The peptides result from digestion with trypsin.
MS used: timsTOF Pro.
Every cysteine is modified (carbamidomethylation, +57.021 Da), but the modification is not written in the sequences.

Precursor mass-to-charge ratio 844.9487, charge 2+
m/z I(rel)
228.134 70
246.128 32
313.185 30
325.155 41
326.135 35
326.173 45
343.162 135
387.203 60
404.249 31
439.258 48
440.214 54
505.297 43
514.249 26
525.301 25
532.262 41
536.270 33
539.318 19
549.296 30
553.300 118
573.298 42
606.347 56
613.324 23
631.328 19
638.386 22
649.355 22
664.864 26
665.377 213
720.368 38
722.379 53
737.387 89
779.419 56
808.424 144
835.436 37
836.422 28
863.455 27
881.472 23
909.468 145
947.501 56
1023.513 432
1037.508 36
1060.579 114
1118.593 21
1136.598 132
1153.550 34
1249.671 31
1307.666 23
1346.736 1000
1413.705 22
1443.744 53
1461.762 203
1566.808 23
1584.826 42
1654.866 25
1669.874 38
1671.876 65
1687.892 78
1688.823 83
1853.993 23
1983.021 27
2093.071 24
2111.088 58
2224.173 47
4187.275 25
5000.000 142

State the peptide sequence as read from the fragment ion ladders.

The precursor's neutral mass is 1687.883 Da, given m/z 844.9487 and charge 2+.

y series read C-terminus first; origin at water plus a proton (19.018):
y 404.249: +385.231 = an unresolved gap
y 505.297: +101.048 = T
y 606.347: +101.050 = T
y 737.387: +131.040 = M
y 808.424: +71.037 = A
y 909.468: +101.044 = T
y 1023.513: +114.045 = N
y 1136.598: +113.085 = L/I
y 1249.671: +113.073 = L/I
y 1346.736: +97.065 = P
y 1461.762: +115.026 = D
From the last y ion to the intact peptide (MH+): 227.13 = a gap, perhaps A + R, or L/I + N, or Q + V

With a proton (1.007) as the starting point, the b ladder from the N-terminus reads:
b2 228.134: +227.127 = a gap, perhaps A + R, or L/I + N, or Q + V
b3 343.162: +115.028 = D
b4 440.214: +97.052 = P
b5 553.300: +113.086 = L/I
b 881.472: +328.172 = an unresolved gap

What the steps support is <gap 227.127>DPLLNTAMTT<gap 385.231>; they leave the rest open. L stands for leucine or isoleucine, which have the same mass.

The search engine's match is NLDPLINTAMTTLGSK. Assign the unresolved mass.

- NL: calculated 227.127, observed 227.127
- LGSK: calculated 385.233, observed 385.231
Calculated mass 1687.881 Da; observed 1687.883 Da.

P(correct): 99%
Ion assignments:
y4 404.25
y5 +T 505.30
y6 +T 606.35
y7 +M 737.39
y8 +A 808.42
y9 +T 909.47
y10 +N 1023.51
y11 +I 1136.60
y12 +L 1249.67
y13 +P 1346.74
y14 +D 1461.76
b2 +NL 228.13
b3 +D 343.16
b4 +P 440.21
b5 +L 553.30
b8 +INT 881.47
y11-H2O 1118.59
y13-H2O^2+ 664.86
y14-H2O 1443.74
y14-H2O^2+ 722.38
y15-NH3^2+ 779.42
b3-H2O 325.16
b3-NH3 326.14
b5-NH3 536.27
b6-NH3 649.36
b8-H2O 863.46
a5 525.30
internal LDP 326.17
internal LDPL 439.26
internal PLINT 539.32